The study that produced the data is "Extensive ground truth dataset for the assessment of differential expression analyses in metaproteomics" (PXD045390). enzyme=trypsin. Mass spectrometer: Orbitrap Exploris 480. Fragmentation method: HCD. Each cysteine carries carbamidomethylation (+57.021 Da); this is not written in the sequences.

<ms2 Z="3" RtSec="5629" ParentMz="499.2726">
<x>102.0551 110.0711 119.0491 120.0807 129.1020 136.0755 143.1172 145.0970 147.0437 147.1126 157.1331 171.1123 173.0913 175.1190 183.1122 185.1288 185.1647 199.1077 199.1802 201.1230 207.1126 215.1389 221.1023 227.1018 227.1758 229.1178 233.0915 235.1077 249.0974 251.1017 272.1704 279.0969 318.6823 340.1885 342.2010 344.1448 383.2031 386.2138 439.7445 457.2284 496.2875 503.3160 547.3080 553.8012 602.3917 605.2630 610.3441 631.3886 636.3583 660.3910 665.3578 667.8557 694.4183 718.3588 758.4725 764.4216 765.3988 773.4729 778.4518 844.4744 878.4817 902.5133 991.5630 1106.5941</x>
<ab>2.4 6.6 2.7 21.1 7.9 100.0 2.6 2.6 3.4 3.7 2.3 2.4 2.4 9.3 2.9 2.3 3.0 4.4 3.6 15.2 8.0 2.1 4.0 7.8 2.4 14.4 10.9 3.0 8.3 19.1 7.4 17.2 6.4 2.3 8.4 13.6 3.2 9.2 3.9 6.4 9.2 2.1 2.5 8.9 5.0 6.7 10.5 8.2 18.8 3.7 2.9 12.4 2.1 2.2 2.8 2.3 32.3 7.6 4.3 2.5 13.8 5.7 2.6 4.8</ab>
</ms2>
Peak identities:
175.1190: y(1) +R
631.3886: y(5)
778.4518: y(6) +F
249.0974: b(2) +(-17.03)-QH
605.2630: b(5) +LDQ
718.3588: b(6) +L
221.1023: a(2)
110.0711: H immonium
120.0807: F immonium
Possible peptides:
1) (-17.03)-QHLDQLFSQLKR (confidence 45%)
2) (-17.03)-QHIDQLFSQLKR (confidence 45%)